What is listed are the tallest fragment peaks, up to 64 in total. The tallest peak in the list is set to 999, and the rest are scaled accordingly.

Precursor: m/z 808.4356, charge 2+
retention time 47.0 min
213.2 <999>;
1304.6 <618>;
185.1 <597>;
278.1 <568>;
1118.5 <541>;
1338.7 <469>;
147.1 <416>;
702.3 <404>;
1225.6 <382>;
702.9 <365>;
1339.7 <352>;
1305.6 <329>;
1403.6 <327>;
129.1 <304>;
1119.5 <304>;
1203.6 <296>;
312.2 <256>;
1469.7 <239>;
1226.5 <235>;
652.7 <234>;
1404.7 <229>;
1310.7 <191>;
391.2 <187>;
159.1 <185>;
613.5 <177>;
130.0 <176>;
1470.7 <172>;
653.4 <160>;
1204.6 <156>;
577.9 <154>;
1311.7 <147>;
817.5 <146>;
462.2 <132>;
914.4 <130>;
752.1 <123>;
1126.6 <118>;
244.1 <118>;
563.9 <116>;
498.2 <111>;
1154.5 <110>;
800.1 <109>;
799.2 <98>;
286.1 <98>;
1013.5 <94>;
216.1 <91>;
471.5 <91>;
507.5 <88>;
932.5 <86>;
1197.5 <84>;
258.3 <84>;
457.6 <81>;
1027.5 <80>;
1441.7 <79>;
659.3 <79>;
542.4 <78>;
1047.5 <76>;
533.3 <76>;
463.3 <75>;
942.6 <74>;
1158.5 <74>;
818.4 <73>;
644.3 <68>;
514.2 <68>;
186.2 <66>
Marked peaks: b2 213.2, y11 1304.6, a2 185.1, y2 278.1, y10 1118.5, b12 1338.7, y1 147.1, y12(2+) 702.3, b11 1225.6, b12 13C 1339.7, y11 13C 1305.6, y12 1403.6, y1-H2O 129.1, y10 13C 1119.5, b3 312.2, b13 1469.7, b11 13C 1226.5, y11(2+) 652.7, y12 13C 1404.7, a12 1310.7, y3 391.2, W immonium 159.1, b11(2+) 613.5, b13 13C 1470.7, b10(2+) 577.9, y7 817.5, y4 462.2, y8-H2O 914.4, y13(2+) 752.1, a10 1126.6, b4 498.2, b10 1154.5, y8 932.5, a13 1441.7, b9(2+) 542.4, y5 533.3, y7 13C 818.4
What it could be:
1. LVVWGEDRQAALMK (99%)
Modifications: none
Molecular formula: C72H118N20O20S
Theoretical neutral mass: 1614.8552 Da
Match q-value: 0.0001
Protein's organism: Xenopus laevis
Order taken from the database: G5-E6, R8-Q9

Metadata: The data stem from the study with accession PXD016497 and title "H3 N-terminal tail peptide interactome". The sample analysed here came from Xenopus laevis. Recorded for this sample: material: egg extract; extract: biotinylated H3.3 N-terminal tail peptide pull-down, streptavidin beads. Protein cleavage by trypsin. Tandem mass spectra were obtained on Orbitrap Fusion by means of HCD fragmentation. The fragment scans are low resolution (about ±0.5 m/z).